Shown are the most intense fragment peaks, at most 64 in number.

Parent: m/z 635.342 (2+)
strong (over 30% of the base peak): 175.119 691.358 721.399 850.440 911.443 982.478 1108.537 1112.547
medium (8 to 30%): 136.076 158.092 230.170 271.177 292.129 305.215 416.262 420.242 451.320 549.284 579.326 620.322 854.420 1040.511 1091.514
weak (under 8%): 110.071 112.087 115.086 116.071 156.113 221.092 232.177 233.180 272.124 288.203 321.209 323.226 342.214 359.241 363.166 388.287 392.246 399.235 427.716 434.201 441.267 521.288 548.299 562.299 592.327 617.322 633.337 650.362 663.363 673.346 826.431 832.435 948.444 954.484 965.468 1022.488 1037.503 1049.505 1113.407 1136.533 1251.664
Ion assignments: 850.44 y_8; 175.12 y_1; 691.36 b_4; 911.44 b_6; 721.40 y_7; 982.48 b_7; 136.08 imm(Y); 420.24 b_1; 620.32 b_3; 271.18 y_2-NH3; 854.42 b_5; 549.28 b_2; 416.26 y_4; 158.09 y_1-NH3; 292.13 int AYG; 305.22 whole tag; 579.33 y_5; 650.36 y_6; 399.24 y_4-NH3; 562.30 y_5-NH3; 359.24 y_3; 954.48 a_7; 288.20 y_2; 663.36 a_4; 342.21 y_3-NH3; 832.44 y_8-H2O; 112.09 imm(R-NH3); 592.33 a_3; 363.17 int AAYG; 392.25 a_1; 673.35 b_4-H2O; 633.34 y_6-NH3; 826.43 a_5; 272.12 int EAA; 221.09 int YG; 521.29 a_2
Putative peptide: (tmtpro)-DEAAYGALR, confident
Chemical formula: C49[13C]7H89N13[15N]2O18 | Calculated monoisotopic mass: 1268.6686 Da | Cleavages seen: 8 of 8 | Order not fixed by the main ion series: none

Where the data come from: The sample was obtained from Mus musculus. Experimental condition: strain: C57BL/6J; genotype: wild type; mixed in run: ages 6, 15, 24 and 30 months. The peptides result from digestion with trypsin. The peptides were measured on Orbitrap Fusion Lumos.